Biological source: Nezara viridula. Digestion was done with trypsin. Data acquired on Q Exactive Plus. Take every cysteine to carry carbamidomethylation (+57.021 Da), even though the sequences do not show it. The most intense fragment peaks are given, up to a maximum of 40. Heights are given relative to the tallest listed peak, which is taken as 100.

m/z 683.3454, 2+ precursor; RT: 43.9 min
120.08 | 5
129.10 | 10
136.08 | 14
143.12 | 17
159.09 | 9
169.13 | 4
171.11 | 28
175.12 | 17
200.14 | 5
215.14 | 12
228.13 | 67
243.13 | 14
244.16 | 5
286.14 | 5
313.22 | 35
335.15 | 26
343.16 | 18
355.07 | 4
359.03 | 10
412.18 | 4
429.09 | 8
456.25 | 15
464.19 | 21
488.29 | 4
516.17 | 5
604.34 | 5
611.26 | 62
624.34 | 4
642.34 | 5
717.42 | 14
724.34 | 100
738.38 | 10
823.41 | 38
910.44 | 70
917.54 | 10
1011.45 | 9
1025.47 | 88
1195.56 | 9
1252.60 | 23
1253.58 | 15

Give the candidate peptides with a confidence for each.
LGGLDSVLFECR [0.99]

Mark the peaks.
immonium F (120.08), a2 (143.12), b2 (171.11), y1 (175.12), a3 (200.14), b3 (228.13), int GLD (286.14), y2 (335.15), int GGLD (343.16), b5 (456.25), y3 (464.19), y4 (611.26), b7-H2O (624.34), b7 (642.34), y5 (724.34), y6 (823.41), y7 (910.44), y8 (1025.47), y11 (1252.60)